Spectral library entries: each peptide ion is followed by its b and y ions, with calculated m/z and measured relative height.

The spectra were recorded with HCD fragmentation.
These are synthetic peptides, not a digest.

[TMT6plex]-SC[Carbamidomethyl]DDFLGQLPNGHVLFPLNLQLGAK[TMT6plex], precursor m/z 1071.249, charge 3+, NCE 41
317.202 9 b1
376.276 65 y1
447.313 15 y2
504.334 65 y3
592.260 34 b3
617.418 46 y4
707.287 95 b4
745.477 29 y5
835.893 21 b13^2
854.355 92 b5
858.561 15 y6
967.439 43 b6
972.604 22 y7
1024.461 39 b7
1152.519 100 b8
1182.741 30 y9
1265.603 59 b9
1442.893 10 y11
1533.720 11 b12